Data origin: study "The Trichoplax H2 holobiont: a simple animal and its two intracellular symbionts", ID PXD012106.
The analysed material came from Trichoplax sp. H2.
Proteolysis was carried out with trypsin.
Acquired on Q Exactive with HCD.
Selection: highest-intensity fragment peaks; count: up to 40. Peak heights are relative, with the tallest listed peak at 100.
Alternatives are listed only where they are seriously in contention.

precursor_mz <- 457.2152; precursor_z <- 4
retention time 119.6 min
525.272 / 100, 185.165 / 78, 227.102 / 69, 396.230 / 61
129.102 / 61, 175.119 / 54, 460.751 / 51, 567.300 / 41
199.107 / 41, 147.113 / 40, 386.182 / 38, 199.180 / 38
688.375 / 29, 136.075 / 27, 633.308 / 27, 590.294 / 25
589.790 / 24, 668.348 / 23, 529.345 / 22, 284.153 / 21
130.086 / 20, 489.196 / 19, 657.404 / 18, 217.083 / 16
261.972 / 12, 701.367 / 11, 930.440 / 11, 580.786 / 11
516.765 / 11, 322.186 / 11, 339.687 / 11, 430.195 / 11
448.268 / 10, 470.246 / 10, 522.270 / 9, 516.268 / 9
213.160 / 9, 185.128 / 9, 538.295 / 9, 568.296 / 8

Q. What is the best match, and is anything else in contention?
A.
1. MKDADSEEEIREAFR (confidence 0.99)

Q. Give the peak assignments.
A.
525.27 y8++
396.23 y6++
175.12 y1
460.75 y7++
633.31 y10++
590.29 y9++ iso1
589.79 y9++
580.79 y9-H2O++
516.77 y8-H2O++ iso1
322.19 y2
339.69 y5++
430.20 internal KDAD
522.27 y4
516.27 y8-H2O++

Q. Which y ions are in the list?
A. y1, y2, y4, y5, y6, y7, y8, y9 and y10.

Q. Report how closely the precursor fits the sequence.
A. Computed m/z 457.2151, giving +0.3 ppm error.

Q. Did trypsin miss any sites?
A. Count: 2. Location: after K2 and R11.

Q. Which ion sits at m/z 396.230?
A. m/z 396.230, ion y6++, the last 6 residues (IREAFR), charge 2+.